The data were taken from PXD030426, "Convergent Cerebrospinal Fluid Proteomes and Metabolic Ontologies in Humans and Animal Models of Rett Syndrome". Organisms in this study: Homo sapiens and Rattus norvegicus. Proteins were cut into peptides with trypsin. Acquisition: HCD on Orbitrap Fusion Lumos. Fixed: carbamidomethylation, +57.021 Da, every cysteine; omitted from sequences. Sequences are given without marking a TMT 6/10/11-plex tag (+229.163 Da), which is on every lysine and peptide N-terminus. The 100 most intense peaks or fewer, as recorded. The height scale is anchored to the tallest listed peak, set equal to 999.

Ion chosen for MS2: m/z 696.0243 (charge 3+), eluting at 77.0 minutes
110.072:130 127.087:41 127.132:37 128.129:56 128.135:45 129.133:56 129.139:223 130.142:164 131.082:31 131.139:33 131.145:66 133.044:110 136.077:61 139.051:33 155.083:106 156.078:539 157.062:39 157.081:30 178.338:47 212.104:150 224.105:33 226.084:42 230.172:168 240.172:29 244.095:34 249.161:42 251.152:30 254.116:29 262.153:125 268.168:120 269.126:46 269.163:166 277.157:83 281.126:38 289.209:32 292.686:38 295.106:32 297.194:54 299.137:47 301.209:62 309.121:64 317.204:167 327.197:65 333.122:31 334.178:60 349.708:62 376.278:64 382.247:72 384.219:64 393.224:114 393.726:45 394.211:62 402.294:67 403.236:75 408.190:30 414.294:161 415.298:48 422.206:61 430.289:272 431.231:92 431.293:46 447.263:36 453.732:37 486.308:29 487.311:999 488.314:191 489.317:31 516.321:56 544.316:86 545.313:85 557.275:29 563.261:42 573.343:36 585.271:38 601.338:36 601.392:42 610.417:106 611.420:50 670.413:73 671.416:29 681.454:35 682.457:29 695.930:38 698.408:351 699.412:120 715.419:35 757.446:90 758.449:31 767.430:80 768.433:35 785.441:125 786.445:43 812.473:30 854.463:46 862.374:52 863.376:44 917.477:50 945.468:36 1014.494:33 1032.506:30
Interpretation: SLGPNSCSANGPGLYLIH
Match confidence: 99%
Mass error: -0.3 ppm
Intensity explained: 72%
Precursor neutral mass: 2085.051 Da
Specificity: one end was not made by the enzyme
Order not fixed by the main ion series: P4-N5, A9-G11, G13-L14
Matched peaks: H immonium (110.072), int GP-CO (127.087), reporter ion (127.132), reporter ion (128.129), reporter ion (128.135), reporter ion (129.133), reporter ion (129.139), reporter ion (130.142), reporter ion (131.139), reporter ion (131.145), C(cam) immonium (133.044), Y immonium (136.077), int GP (155.083), y1 (156.078), y1 13C (157.081), int PN (212.104), whole tag (230.172), int LY-CO (249.161), y2-H2O (251.152), int LGP (268.168), int GPN (269.126), y2 (269.163), int LY (277.157), int PNS-H2O (281.126), a1 (289.209), int PNS (299.137), b1 (317.204), int GLY (334.178), y3 (382.247), a2 (402.294), b2 (430.289), int PGLY (431.231), b2 13C (431.293), int GLYL (447.263), b3 (487.311), b3 13C (488.314), b3 13C2 (489.317), int PGLYL (544.316), y4 (545.313), a5 (670.413), a5 13C (671.416), b5 (698.408), b5 13C (699.412), y6 (715.419), a6 (757.446), a6 13C (758.449), b6-H2O (767.430), b6-H2O 13C (768.433), b6 (785.441), b6 13C (786.445), y7 (812.473), a7 (917.477), b7 (945.468), b8-H2O (1014.494), b8 (1032.506)